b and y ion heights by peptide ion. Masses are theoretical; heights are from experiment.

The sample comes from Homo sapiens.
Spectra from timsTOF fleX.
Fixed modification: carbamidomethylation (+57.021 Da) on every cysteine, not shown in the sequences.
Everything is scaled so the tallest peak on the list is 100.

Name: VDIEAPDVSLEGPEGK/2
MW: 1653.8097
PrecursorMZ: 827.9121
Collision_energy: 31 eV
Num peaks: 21
328.187 13 b3
430.230 13 y4
457.229 48 b4
487.251 27 y5
528.266 100 b5
616.294 15 y6
625.319 15 b6
729.378 24 y7
740.346 10 b7
816.410 27 y8
839.415 20 b8
915.478 13 y9
926.447 16 b9
1030.505 7 y10
1039.531 12 b10
1127.558 82 y11
1168.573 9 b11
1198.595 18 y12
1225.595 10 b12
1327.638 11 y13
1451.690 7 b14

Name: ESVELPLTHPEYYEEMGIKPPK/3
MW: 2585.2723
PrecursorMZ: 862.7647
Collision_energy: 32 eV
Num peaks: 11
341.218 42 y3
445.193 38 b4
558.277 28 b5
677.839 63 y11²⁺
768.414 52 b7
966.482 57 y16²⁺
1002.948 38 b17²⁺
1015.009 100 y17²⁺
1071.551 72 y18²⁺
1136.072 42 y19²⁺
1185.606 20 y20²⁺

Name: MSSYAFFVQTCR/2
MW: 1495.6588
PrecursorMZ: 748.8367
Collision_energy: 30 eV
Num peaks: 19
219.080 14 b2
306.112 20 b3
335.150 19 y2
436.197 23 y3
469.175 14 b4
540.212 28 b5
564.256 80 y4
663.324 50 y5
687.281 11 b6
810.393 100 y6
834.349 11 b7
933.417 9 b8
957.461 45 y7
1028.498 20 y8
1061.476 8 b9
1191.562 9 y9
1278.594 8 y10
1322.554 5 b11
1365.626 9 y11

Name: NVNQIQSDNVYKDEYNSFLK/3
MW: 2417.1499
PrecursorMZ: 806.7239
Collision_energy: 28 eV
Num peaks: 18
214.119 43 b2
328.162 50 b3
456.220 33 b4
569.304 32 b5
608.340 47 y5
697.363 35 b6
759.863 42 b13²⁺
771.404 29 y6
824.384 37 b14²⁺
861.404 94 y14²⁺
900.446 28 y7
925.434 35 y15²⁺
981.976 34 y16²⁺
1015.473 24 y8
1046.005 38 y17²⁺
1103.027 100 y18²⁺
1143.568 15 y9
1275.596 28 b11

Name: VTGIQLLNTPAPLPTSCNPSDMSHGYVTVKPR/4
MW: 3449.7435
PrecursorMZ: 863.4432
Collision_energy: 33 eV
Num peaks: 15
600.383 53 y5
612.372 39 b6
725.456 61 b7
787.393 54 y14²⁺
839.499 27 b8
940.546 68 b9
967.946 62 y17²⁺
1018.470 51 y18²⁺
1066.996 100 y19²⁺
1108.636 43 b11
1123.538 76 y20²⁺
1143.627 45 y10
1172.065 69 y21²⁺
1256.110 50 y23²⁺
1318.773 56 b13

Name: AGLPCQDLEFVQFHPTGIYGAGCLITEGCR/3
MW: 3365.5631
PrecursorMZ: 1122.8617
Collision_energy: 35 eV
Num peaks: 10
335.150 69 y2
392.171 55 y3
499.233 100 b5
521.214 73 y4
622.261 71 y5
821.888 69 b14²⁺
1087.522 79 b19²⁺
1193.540 69 y11
1230.582 11 b11
1563.218 46 y27²⁺

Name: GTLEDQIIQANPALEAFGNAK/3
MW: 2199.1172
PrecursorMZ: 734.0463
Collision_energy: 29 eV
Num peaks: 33
218.150 14 y2
332.193 14 y3
389.214 22 y4
401.203 18 b4
425.227 20 y8²⁺
509.272 100 y10²⁺
516.230 18 b5
536.283 28 y5
566.293 17 y11²⁺
601.812 15 y12²⁺
607.320 52 y6
644.289 19 b6
665.841 32 y13²⁺
722.383 20 y14²⁺
736.362 65 y7
757.373 34 b7
778.925 13 y15²⁺
842.954 15 y16²⁺
849.446 33 y8
870.457 20 b8
900.468 8 y17²⁺
920.484 18 y9
964.989 19 y18²⁺
998.515 22 b9
1017.536 99 y10
1021.531 19 y19²⁺
1069.552 24 b10
1131.579 12 y11
1183.595 36 b11
1202.616 14 y12
1330.675 15 y13
1351.685 16 b13
1443.759 13 y14

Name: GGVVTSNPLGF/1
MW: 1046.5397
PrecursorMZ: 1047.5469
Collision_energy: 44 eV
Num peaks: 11
414.235 86 b5
433.245 75 y4
547.287 62 y5
615.310 65 b7
634.320 100 y6
712.362 48 b8
735.367 60 y7
825.446 52 b9
834.436 90 y8
882.468 65 b10
933.504 24 y9

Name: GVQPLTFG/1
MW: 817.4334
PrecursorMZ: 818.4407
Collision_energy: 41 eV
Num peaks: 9
285.156 56 b3
324.155 43 y3
382.208 55 b4
437.239 36 y4
495.293 25 b5
534.292 100 y5
596.340 29 b6
662.351 17 y6
743.409 54 b7

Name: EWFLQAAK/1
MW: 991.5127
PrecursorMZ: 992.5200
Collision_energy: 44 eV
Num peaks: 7
289.187 60 y3
316.129 8 b2
417.246 28 y4
463.198 53 b3
576.282 64 b4
846.414 40 b7
863.477 100 y7